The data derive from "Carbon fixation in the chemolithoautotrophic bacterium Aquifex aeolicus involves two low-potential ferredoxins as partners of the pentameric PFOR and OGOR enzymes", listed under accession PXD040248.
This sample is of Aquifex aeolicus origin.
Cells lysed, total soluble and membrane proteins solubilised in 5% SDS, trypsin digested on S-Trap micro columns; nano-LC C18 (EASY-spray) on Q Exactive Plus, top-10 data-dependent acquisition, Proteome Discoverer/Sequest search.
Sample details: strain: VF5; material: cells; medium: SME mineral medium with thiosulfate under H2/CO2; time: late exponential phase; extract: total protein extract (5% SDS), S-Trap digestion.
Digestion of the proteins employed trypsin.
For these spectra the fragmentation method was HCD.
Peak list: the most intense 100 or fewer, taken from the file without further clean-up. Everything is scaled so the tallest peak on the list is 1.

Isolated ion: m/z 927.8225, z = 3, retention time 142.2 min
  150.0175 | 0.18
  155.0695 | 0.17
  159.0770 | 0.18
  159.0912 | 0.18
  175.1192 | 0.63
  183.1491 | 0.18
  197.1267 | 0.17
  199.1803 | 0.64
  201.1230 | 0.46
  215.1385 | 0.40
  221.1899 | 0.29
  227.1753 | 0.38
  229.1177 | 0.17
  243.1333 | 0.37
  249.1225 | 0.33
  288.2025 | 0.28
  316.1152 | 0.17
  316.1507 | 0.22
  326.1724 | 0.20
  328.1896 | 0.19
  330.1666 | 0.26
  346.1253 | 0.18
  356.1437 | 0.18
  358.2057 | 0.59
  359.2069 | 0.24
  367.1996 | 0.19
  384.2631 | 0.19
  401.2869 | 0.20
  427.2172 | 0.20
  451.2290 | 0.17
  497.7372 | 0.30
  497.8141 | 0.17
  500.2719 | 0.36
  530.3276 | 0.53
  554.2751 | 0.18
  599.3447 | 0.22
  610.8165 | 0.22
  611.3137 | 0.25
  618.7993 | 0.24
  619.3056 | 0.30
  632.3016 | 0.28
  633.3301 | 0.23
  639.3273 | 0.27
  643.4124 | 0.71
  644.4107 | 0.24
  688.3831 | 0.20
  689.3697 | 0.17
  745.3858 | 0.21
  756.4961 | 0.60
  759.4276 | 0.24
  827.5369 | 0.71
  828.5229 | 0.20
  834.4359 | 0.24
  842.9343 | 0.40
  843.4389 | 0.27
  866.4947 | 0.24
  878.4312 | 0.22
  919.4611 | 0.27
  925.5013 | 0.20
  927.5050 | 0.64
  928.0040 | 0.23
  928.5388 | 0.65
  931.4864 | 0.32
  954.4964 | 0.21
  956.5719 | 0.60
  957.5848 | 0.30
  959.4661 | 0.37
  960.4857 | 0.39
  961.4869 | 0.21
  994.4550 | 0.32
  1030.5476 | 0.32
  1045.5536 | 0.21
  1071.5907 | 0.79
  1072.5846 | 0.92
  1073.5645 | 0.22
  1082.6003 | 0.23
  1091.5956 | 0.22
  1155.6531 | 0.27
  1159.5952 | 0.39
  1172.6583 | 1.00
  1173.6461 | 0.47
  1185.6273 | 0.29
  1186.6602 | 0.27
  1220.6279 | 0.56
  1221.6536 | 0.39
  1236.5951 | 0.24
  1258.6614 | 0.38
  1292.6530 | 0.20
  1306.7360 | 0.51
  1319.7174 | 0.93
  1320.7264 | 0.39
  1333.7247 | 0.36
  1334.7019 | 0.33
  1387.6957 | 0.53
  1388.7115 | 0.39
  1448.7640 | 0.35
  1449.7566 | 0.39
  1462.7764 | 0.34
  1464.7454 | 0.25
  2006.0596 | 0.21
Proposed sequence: LIPLHGFSPEEIEFTDEAILEIIR, 90%
Modified residues: none; Elemental formula: C129H201N29O39; Mass error: -6.5 ppm; Explained intensity: 41%; Bond coverage: 16 of 23; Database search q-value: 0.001; Organism: Aquifex aeolicus; Precursor neutral mass: 2780.446 Da
Annotated peaks: [(175.1192, "y1"), (288.2025, "y2"), (401.2869, "y3"), (530.3276, "y4"), (643.4124, "y5"), (756.4961, "y6"), (827.5369, "y7"), (956.5719, "y8"), (1071.5907, "y9"), (1172.6583, "y10"), (1319.7174, "y11"), (1448.7640, "y12"), (1334.7019, "y23²⁺"), (227.1753, "b2"), (1091.5956, "b10"), (1220.6279, "b11"), (610.8165, "b11²⁺"), (1333.7247, "b12"), (1462.7764, "b13"), (384.2631, "y3-NH3"), (1073.5645, "b10-H2O"), (199.1803, "a2"), (316.1152, "internal DEA"), (346.1253, "internal TDE"), (356.1437, "internal PEE"), (639.3273, "internal PLHGFS"), (611.3137, "b11²⁺ isotope"), (644.4107, "y5 isotope"), (1072.5846, "y9 isotope"), (1320.7264, "y11 isotope"), (1449.7566, "y12 isotope")]